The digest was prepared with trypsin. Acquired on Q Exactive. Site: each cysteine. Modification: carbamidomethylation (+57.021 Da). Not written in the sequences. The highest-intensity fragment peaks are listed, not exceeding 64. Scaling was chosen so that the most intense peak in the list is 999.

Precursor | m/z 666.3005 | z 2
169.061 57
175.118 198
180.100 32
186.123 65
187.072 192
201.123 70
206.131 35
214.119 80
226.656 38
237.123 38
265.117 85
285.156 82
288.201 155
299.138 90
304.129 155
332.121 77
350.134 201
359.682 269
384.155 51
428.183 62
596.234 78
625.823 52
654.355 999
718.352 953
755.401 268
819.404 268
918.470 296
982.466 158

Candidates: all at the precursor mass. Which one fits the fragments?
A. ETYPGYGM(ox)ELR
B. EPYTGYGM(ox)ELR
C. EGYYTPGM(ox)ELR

Result: C, EGYYTPGM(ox)ELR.

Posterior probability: 98%
Assignments: {"y6-CH4SO": 654.355, "y6": 718.352, "y8-CH4SO": 918.470, "y6 2+": 359.682, "y7": 819.404, "y7-CH4SO": 755.401, "b3": 350.134, "y1": 175.118, "b2": 187.072, "y8": 982.466, "y2": 288.201, "YT internal": 265.117, "b5-H2O": 596.234, "b3-H2O": 332.121, "YYT internal": 428.183, "b2-H2O": 169.061, "GYY internal": 384.155, "YT-CO internal": 237.123}